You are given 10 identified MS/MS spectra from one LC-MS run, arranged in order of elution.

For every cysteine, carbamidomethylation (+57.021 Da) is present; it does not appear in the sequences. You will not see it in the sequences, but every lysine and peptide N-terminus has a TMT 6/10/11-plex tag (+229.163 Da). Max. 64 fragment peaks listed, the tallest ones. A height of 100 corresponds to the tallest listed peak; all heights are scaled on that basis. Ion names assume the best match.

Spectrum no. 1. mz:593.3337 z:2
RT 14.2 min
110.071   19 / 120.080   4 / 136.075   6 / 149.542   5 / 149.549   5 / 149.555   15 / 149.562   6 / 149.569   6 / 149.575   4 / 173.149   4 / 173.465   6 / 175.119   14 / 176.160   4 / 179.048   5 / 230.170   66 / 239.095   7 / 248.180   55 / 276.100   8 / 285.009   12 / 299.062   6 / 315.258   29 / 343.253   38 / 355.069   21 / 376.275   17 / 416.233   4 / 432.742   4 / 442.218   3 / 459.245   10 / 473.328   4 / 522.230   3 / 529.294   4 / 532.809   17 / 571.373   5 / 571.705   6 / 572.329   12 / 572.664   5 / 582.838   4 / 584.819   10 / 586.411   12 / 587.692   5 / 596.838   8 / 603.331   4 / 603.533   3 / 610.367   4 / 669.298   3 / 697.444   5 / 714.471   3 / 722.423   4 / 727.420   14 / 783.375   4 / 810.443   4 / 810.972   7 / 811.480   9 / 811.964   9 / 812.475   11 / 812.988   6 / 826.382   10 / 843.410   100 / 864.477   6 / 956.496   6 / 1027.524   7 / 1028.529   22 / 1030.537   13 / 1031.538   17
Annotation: imm H (110.071), imm F (120.080), y1 (175.119), tag ion (230.170), a1 (315.258), b1 (343.253), b6^2 (432.742), y3-NH3 (442.218), y3 (459.245), internal PGTEH (522.230), precursor-NH3^2 (584.819), internal PGTEHF (669.298), b5 (727.420), y7-NH3 (826.382), y7 (843.410), b6 (864.477)
Assignment: IPGTEHFR
Probability: 85%
Mods: only the fixed ones; Share of listed intensity explained: 45%; Cleavages seen: 4 of 7; Source protein: Uncharacterized protein (CTHT_0054990, G0SBW1)

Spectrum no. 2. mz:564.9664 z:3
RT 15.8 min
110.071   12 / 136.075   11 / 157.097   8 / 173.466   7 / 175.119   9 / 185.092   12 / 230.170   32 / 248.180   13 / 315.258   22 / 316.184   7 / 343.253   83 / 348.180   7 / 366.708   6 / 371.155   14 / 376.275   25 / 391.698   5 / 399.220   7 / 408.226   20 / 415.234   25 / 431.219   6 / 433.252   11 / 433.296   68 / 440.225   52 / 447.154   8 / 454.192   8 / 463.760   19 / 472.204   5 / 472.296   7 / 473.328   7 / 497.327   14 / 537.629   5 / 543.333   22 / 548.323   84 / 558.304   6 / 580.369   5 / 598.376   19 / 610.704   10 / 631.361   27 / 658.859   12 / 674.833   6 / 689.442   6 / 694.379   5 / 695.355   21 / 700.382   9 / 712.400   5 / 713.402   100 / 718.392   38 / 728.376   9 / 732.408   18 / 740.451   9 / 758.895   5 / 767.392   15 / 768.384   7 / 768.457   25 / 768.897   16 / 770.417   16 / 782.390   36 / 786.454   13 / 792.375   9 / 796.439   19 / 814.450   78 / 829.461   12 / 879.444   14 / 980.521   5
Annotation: internal PS-CO (157.097), internal PS (185.092), tag ion (230.170), a1 (315.258), y4-CH4SO^2 (316.184), b1 (343.253), y4^2 (348.180), internal PGTD (371.155), y1 (376.275), y5^2 (391.698), y6-CH4SO^2 (408.226), y6-H2O^2 (431.219), y2 (433.296), y6^2 (440.225), internal PSM(ox)D (447.154), internal PGTDT (472.204), b3 (497.327), y3 (548.323), b4-H2O (580.369), b4 (598.376), y4-CH4SO (631.361), y4 (695.355), b5 (713.402), y5-CH4SO (718.392), y5 (782.390), a6 (786.454), b6-H2O (796.439), b6 (814.450), y6 (879.444), b8-H2O (980.521)
Assignment: IPGTDTPSM(ox)DGK
Probability: 99%
Mods: oxidation on M9; Share of listed intensity explained: 70%; Cleavages seen: 10 of 11; Source protein: Cellobiose dehydrogenase-like protein (CTHT_0022390, G0S434)

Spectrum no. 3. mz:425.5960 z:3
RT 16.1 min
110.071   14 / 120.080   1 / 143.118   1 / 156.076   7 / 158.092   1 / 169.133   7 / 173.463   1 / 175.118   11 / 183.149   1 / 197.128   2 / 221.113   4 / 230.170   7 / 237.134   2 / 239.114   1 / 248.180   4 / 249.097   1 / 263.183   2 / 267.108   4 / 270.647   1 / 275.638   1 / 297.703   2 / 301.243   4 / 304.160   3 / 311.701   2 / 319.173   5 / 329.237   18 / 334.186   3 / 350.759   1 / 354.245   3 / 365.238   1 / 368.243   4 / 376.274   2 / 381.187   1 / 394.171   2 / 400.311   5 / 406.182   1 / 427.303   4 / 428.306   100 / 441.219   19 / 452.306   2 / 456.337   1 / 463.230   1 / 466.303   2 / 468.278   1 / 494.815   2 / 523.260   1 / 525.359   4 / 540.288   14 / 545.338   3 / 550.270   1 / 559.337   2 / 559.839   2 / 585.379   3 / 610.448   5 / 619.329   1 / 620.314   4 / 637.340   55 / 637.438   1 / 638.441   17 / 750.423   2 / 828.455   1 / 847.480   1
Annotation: imm H (110.071), y1-NH3 (158.092), internal VP-CO (169.133), y1 (175.118), internal VP (197.128), y3^2 (221.113), tag ion (230.170), internal VH (237.134), internal HE-CO (239.114), internal HE-H2O (249.097), internal HE (267.108), y4^2 (270.647), a1 (301.243), y2 (304.160), y5^2 (319.173), b1 (329.237), internal PVH (334.186), a2 (400.311), b2 (428.306), y3 (441.219), internal PVHE (463.230), y4-NH3 (523.260), b3 (525.359), y4 (540.288), a4 (610.448), y5-H2O (619.329), y5-NH3 (620.314), y5 (637.340), b4 (638.441), y6 (750.423), y7 (847.480)
Assignment: VVPLPVHER
Probability: 99%
Mods: only the fixed ones; Share of listed intensity explained: 83%; Cleavages seen: 8 of 8; Source protein: Uncharacterized protein (CTHT_0058290, G0SCS8)

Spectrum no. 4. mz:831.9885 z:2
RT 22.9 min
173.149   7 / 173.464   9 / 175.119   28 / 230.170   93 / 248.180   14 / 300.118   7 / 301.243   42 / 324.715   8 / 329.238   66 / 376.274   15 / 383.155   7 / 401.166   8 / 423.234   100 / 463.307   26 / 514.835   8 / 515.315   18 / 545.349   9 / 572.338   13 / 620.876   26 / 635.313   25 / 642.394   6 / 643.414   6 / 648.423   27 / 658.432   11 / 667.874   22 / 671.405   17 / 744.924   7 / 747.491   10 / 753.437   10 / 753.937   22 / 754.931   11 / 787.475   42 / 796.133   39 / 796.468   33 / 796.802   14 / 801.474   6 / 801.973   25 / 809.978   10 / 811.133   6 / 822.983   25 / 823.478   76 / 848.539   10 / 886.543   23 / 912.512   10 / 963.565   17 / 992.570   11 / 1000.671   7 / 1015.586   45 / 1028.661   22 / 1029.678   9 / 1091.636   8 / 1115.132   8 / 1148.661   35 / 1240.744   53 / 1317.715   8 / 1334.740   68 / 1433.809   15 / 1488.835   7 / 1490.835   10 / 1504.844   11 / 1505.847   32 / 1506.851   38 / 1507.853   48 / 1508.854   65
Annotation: y1 (175.119), tag ion (230.170), a1 (301.243), b1 (329.238), y3 (423.234), b5^2 (514.835), b2 (515.315), b3 (572.338), b7^2 (620.876), y5 (635.313), a4 (643.414), y9^2 (667.874), b4 (671.405), precursor-H2O^2 (822.983), precursor-NH3^2 (823.478), y6 (992.570), a5 (1000.671), b5 (1028.661), y7 (1091.636), y8 (1148.661), b7 (1240.744), y9-NH3 (1317.715), y9 (1334.740)
Assignment: VWGVKPDFTR
Probability: 99%
Mods: only the fixed ones; Share of listed intensity explained: 51%; Cleavages seen: 7 of 9; Source protein: Glutamate carboxypeptidase-like protein (CTHT_0040340, G0S9Y6)

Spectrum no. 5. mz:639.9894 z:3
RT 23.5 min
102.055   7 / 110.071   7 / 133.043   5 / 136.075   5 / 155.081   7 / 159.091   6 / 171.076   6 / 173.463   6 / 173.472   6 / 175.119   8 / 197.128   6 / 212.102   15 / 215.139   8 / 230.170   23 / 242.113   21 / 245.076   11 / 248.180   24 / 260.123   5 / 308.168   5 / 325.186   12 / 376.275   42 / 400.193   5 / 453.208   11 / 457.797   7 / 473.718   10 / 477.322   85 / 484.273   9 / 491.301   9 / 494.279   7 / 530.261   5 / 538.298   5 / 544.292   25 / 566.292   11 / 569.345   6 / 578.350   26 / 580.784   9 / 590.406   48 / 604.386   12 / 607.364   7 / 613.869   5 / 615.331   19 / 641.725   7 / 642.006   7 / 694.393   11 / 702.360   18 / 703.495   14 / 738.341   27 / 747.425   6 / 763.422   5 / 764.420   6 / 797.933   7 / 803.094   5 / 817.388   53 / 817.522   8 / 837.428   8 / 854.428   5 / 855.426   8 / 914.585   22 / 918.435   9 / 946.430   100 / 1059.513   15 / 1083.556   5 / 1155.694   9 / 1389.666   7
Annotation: imm E (102.055), imm C(cam) (133.043), imm Y (136.075), y1 (175.119), tag ion (230.170), b2 (494.279), b3 (607.364), b4 (694.393), y6 (738.341), b5 (854.428)
Assignment: TYISCINVPYESSR
Probability: 90%
Mods: only the fixed ones; Share of listed intensity explained: 11%; Cleavages seen: 6 of 13; Source protein: ubiquitinyl hydrolase 1 (CTHT_0061210, G0SF90)

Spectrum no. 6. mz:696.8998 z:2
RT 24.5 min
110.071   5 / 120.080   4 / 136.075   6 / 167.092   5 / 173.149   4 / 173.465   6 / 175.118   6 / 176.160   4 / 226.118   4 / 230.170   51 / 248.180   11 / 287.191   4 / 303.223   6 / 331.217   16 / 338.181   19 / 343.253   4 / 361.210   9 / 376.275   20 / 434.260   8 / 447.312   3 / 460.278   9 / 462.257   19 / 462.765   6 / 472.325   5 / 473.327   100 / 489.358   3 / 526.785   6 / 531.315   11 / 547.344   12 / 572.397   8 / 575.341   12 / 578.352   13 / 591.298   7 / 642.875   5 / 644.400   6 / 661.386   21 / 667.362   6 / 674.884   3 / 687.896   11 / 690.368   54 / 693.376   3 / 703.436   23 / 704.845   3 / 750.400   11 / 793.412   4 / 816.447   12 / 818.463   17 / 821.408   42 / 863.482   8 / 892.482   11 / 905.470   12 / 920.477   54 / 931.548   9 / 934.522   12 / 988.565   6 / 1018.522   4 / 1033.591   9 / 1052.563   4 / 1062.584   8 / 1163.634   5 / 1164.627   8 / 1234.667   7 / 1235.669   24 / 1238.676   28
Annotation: tag ion (230.170), a1 (303.223), b1 (331.217), y1 (376.275), a2 (434.260), b2 (462.257), y2 (473.327), a3 (547.344), y3 (572.397), b3 (575.341), precursor-H2O^2 (687.896), b4 (690.368), y4 (703.436), a5 (793.412), y5 (818.463), b5 (821.408), a6 (892.482), b6 (920.477), y6 (931.548), y7 (1062.584)
Assignment: TMIDMVPK
Probability: 99%
Mods: only the fixed ones; Share of listed intensity explained: 58%; Cleavages seen: 7 of 7; Source protein: Vacuolar protein sorting-associated protein 1 (CTHT_0061810, G0SFF0)

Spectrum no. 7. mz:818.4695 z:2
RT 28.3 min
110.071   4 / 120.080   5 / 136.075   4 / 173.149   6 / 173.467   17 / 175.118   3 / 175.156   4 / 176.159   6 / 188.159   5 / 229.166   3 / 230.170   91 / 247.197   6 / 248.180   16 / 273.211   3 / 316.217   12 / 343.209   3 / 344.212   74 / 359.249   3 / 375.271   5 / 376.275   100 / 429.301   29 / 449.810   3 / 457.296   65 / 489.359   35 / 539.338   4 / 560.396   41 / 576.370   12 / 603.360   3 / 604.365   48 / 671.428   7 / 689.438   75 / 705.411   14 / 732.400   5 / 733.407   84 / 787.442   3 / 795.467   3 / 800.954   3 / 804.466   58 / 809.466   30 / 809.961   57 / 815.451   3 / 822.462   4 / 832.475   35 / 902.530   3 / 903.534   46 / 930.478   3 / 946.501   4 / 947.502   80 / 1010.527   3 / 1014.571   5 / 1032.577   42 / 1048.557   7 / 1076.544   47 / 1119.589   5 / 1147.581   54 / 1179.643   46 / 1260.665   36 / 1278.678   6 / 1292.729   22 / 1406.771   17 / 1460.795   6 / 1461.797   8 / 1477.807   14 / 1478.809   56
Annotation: imm F (120.080), tag ion (230.170), a1 (316.217), b1 (344.212), y1-NH3 (359.249), y1 (376.275), a2 (429.301), b2 (457.296), y2 (489.359), y3 (560.396), a3 (576.370), b3 (604.365), y4-H2O (671.428), y4 (689.438), a4 (705.411), b4 (733.407), y5-NH3 (787.442), y5 (804.466), precursor-H2O^2 (809.466), precursor-NH3^2 (809.961), b5-NH3 (815.451), b5 (832.475), y6 (903.534), b6-NH3 (930.478), b6 (947.502), y7-H2O (1014.571), y7 (1032.577), b7 (1076.544), a8 (1119.589), b8 (1147.581), y8 (1179.643), b9 (1260.665), y9 (1292.729)
Assignment: NLFEVDEAIK
Probability: 99%
Mods: only the fixed ones; Share of listed intensity explained: 84%; Cleavages seen: 9 of 9; Source protein: Ketol-acid reductoisomerase, mitochondrial (CTHT_0051680, G0SDG3)

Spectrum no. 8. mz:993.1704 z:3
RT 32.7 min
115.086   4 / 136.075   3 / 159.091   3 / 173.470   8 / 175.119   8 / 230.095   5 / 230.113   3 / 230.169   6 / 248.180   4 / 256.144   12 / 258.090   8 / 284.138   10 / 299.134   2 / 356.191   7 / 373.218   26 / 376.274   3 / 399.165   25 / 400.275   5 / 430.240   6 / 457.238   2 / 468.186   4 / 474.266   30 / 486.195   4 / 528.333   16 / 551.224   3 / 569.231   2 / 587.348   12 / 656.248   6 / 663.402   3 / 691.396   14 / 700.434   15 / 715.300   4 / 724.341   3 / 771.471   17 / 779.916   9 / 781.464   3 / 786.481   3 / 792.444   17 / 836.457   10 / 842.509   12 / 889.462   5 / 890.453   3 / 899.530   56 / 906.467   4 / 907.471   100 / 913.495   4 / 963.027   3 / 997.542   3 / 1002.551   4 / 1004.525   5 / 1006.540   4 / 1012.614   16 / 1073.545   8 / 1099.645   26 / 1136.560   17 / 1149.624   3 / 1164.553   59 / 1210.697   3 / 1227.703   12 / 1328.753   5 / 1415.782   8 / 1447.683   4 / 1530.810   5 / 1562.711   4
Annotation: imm Y (136.075), imm W (159.091), y1 (175.119), internal PC-CO (230.095), internal TQ (230.113), tag ion (230.169), internal PW-CO (256.144), internal PC (258.090), internal PW (284.138), y3-NH3 (356.191), y3 (373.218), internal PWD (399.165), b2 (400.275), y4-NH3 (457.238), y4 (474.266), internal PWDS (486.195), b3 (528.333), y5 (587.348), internal PCPWD (656.248), a4 (663.402), b4 (691.396), y6 (700.434), internal PWDSTQ (715.300), y7 (771.471), b5 (792.444), y8 (842.509), b6-H2O (889.462), y9 (899.530), b6 (907.471), b7 (1004.525), y10 (1012.614), y11 (1099.645), a8 (1136.560), b8 (1164.553), y12 (1227.703), y13 (1328.753), y14 (1415.782), b10 (1447.683), y15 (1530.810), b11 (1562.711)
Assignment: GLQYTDPCPWDSTQSLGAALLTPTR
Probability: 99%
Mods: only the fixed ones; Share of listed intensity explained: 85%; Cleavages seen: 21 of 24; Source protein: Putative bifunctional purine biosynthetic protein (CTHT_0070180, G0SHI9)

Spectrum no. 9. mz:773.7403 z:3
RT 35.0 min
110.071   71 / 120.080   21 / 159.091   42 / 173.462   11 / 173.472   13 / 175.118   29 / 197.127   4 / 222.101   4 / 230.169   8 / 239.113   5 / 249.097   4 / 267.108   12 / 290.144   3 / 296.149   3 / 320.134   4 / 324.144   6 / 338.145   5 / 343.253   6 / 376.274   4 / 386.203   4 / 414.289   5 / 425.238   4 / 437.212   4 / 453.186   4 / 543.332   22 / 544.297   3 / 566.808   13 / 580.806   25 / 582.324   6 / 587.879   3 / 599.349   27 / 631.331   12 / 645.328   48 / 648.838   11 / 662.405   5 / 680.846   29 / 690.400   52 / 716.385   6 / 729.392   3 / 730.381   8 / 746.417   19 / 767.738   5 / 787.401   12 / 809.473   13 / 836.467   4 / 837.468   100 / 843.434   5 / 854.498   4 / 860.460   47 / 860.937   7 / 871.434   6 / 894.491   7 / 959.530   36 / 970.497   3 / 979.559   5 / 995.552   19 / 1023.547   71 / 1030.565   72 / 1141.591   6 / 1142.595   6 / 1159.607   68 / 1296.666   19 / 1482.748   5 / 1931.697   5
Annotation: imm H (110.071), imm F (120.080), imm W (159.091), y1 (175.118), internal PV (197.127), tag ion (230.169), internal HE-CO (239.113), internal HE-H2O (249.097), internal HE (267.108), y2 (290.144), internal WH-CO (296.149), internal HEA-H2O (320.134), internal WH (324.144), internal HEA (338.145), b1 (343.253), y3-NH3 (386.203), b2 (414.289), internal PVID (425.238), internal HEAV (437.212), internal WHE (453.186), b3 (543.332), b7^2 (580.806), y5-NH3 (582.324), y5 (599.349), b8^2 (645.328), y11^2 (648.838), a4 (662.405), b9^2 (680.846), b4 (690.400), y6-NH3 (729.392), b10^2 (730.381), y6 (746.417), precursor-H2O^3 (767.738), b11^2 (787.401), a5 (809.473), b5 (837.468), y7-NH3 (843.434), y7 (860.460), b12^2 (860.937), y8 (959.530), a6 (995.552), b6 (1023.547), y9 (1030.565), y10-H2O (1141.591), b7-H2O (1142.595), y10 (1159.607), y11 (1296.666), y12 (1482.748)
Assignment: LAEFFWHEAVNFPVIDR
Probability: 99%
Mods: only the fixed ones; Share of listed intensity explained: 91%; Cleavages seen: 14 of 16; Source protein: CBS domain-containing protein (CTHT_0048910, G0SB51)

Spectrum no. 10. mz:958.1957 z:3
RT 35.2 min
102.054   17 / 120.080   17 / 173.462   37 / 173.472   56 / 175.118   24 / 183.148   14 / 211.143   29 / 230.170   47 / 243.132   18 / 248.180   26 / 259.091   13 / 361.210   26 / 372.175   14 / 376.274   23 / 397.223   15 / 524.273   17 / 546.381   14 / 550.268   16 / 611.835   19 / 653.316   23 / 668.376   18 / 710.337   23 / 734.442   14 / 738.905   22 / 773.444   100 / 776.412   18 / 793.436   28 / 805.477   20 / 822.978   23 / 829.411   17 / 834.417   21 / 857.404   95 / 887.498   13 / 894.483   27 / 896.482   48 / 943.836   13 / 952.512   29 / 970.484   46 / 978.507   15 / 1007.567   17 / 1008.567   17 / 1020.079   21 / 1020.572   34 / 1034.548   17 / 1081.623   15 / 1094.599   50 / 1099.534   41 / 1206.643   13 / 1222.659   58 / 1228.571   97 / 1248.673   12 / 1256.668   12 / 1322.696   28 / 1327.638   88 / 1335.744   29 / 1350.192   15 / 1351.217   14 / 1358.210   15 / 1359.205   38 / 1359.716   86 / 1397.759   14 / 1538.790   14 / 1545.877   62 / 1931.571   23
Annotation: imm F (120.080), tag ion (230.170), y1 (376.274), y3 (546.381), y5 (734.442), b10^2 (738.905), y6 (805.477), b6 (834.417), b13^2 (896.482), precursor-NH3^3 (952.512), y15^2 (1020.079), y15^2+i (1020.572), b15^2 (1034.548), y8 (1081.623), y20^2 (1248.673)
Assignment: FGGDLDGLKDSLDYIAGMGIK
Probability: 90%
Mods: only the fixed ones; Share of listed intensity explained: 19%; Cleavages seen: 8 of 20; Source protein: alpha-1,3-glucan synthase (CTHT_0020670, G0S3E0)

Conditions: The sample derives from Thermochaetoides thermophila. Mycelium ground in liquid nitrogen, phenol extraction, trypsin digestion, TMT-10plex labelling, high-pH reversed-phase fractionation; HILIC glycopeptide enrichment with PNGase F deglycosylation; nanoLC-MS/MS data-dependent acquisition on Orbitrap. The proteins were cleaved with trypsin. Instrument = Q Exactive Plus; fragmentation = HCD.